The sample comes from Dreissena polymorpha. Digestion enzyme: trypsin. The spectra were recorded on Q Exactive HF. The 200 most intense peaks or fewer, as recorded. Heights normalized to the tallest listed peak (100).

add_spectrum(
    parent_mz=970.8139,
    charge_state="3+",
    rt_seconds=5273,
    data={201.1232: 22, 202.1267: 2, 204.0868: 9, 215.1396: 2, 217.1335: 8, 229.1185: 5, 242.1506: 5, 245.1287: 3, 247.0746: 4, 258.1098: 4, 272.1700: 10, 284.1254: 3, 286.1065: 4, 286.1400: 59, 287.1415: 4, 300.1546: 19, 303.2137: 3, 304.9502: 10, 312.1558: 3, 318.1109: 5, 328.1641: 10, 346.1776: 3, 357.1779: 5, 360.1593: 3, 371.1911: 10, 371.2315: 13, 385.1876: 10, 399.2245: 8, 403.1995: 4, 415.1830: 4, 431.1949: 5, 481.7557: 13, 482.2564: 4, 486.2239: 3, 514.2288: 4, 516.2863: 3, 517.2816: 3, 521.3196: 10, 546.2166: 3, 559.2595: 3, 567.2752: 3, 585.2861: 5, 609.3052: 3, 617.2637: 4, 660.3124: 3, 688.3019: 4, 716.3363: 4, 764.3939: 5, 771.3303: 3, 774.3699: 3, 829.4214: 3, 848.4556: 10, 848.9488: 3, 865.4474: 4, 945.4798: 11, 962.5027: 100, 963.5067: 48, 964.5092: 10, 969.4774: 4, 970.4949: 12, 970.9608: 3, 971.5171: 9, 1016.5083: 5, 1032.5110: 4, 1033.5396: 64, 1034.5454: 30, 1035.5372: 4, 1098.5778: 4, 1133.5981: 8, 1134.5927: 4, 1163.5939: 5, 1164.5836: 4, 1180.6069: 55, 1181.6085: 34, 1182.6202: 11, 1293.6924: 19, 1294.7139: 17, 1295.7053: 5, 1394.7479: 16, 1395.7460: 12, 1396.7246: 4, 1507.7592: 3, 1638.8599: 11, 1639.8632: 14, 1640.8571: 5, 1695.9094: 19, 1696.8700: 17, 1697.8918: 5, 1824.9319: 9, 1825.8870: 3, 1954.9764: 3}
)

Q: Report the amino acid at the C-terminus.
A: Arginine, i.e. R.

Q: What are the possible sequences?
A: VADIADMLQEEGPFTLFAPTNEAFKR, 99%

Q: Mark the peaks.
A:
y2: 303.21
y4: 521.32
y6: 764.39
y7: 865.45
y8: 962.50
y8++: 481.76
y9: 1033.54
y9++: 517.28
y10: 1180.61
y11: 1293.69
y12: 1394.75
y14: 1638.86
y15: 1695.91
y15++: 848.46
y16: 1824.93
y20++: 1163.59
b3: 286.14
b4: 399.22
b6: 585.29
b7: 716.34
b8: 829.42
y3-NH3++: 217.13
y8-NH3: 945.48
y9-NH3: 1016.51
y18-H2O++: 1032.51
b6-H2O: 567.28
a4: 371.23
DI-CO internal: 201.12
TL internal: 215.14
DI internal: 229.12
LQ internal: 242.15
PF internal: 245.13
DM internal: 247.07
QE internal: 258.11
EGP internal: 284.13
ADI internal: 300.15
ADM internal: 318.11
PFT-H2O internal: 328.16
PFT internal: 346.18
DML internal: 360.16
LQE internal: 371.19
GPFT internal: 403.20
DIAD internal: 415.18
IADM internal: 431.19
DI-CO internal 13C: 202.13
b3 13C: 287.14
y8++ 13C: 482.26
y8 13C: 963.51
y8 13C2: 964.51
y9 13C: 1034.55
y10 13C: 1181.61
y10 13C2: 1182.62
y12 13C: 1395.75
y14 13C: 1639.86
y14 13C2: 1640.86

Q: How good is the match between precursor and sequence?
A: The calculated m/z equals 970.8163; accordingly, the error equals -2.4 ppm.

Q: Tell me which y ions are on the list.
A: y2, y4, y6, y7, y8, y9, y10, y11, y12, y14, y15, y16 and y20.